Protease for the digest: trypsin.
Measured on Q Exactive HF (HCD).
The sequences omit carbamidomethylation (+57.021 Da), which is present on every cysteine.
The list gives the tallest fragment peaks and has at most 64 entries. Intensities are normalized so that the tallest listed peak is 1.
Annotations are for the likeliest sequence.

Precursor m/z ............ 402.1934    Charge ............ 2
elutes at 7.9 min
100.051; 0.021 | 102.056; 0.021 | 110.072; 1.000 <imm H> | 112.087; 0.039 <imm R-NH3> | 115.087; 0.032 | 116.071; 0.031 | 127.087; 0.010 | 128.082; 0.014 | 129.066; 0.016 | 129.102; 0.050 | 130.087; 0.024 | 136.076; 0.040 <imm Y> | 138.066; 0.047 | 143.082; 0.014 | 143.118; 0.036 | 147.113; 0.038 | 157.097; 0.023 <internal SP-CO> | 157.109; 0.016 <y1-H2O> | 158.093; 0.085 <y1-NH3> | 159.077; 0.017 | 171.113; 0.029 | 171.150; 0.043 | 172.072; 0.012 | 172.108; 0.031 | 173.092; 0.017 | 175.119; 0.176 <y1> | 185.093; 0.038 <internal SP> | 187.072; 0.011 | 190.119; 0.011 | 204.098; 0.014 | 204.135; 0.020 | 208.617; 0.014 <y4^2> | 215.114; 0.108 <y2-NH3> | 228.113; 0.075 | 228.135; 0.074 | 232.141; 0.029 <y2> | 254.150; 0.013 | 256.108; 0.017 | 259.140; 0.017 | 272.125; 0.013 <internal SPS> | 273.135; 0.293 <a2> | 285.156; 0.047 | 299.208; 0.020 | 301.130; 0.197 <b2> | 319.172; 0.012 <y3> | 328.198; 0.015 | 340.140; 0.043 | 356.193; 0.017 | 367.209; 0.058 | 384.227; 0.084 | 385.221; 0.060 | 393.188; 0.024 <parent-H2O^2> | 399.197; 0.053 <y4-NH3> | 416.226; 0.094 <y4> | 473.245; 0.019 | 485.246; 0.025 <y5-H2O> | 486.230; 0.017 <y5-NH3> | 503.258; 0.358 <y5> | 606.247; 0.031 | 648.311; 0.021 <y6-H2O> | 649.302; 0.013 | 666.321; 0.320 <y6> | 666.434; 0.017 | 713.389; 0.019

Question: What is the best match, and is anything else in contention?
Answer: HYSPSGR (99%)

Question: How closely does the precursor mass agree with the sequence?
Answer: Error +0.1 ppm vs. calculated m/z 402.1934.

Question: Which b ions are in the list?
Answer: b2.

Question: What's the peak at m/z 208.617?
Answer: You are looking at y4^2 at m/z 208.617, which corresponds to the last 4 residues (PSGR), charge 2+.